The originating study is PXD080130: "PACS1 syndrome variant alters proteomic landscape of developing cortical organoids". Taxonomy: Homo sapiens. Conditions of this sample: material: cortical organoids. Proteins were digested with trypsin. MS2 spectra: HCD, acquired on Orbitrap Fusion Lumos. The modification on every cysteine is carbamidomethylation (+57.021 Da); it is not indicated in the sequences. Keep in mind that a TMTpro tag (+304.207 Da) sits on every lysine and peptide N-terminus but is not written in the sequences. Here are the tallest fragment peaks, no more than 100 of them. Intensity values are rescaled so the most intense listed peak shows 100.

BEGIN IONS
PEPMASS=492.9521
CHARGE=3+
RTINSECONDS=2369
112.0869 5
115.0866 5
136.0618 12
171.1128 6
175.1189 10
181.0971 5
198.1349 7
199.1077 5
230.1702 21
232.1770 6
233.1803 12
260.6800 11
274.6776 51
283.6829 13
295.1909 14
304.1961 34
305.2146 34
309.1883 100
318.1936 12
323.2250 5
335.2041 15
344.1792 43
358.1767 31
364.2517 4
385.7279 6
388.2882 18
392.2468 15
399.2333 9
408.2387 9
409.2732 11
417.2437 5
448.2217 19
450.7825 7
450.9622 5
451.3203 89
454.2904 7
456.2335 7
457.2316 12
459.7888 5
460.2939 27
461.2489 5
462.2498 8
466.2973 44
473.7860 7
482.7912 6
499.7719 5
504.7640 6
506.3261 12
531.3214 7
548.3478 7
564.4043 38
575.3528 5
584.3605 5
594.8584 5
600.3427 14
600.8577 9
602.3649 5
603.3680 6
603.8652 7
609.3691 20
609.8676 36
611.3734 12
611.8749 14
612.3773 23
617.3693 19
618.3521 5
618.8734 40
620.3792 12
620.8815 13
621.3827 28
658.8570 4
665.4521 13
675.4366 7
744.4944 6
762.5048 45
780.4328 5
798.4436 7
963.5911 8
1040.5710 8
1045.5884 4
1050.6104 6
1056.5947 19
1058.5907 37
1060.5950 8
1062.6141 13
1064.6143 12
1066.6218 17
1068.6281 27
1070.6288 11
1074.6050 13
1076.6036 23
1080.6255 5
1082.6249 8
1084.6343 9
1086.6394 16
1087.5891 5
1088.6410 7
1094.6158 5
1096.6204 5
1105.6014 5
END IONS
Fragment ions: y1 +K (451.3203), y2 +I (564.4043), y3 +T (665.4521), y4 +P (762.5048), b1 +S (392.2468), b2 +R (548.3478), b2 2+ (274.6776), b3 2+ +S[Phospho] (358.1767), b5 2+ +PT (457.2316), y4-H2O (744.4944), b2-NH3 (531.3214), b3-H3PO4 (617.3693), b3-H3PO4 2+ (309.1883), b5-H3PO4 2+ (408.2387), b5-H2O 2+ (448.2217), b6-H2O 2+ (504.7640), a1 (364.2517), prec-H3PO4 3+ (460.2939), imm. R-NH3 (112.0869), intact tag (305.2146)
Rank 1: SRS[Phospho]PTIK, 0.99
Error: -0.9 ppm
Intensity explained: 36%
Protein's organism: Homo sapiens
Measured neutral mass: 1475.834 Da
Order not shown by the fragments: none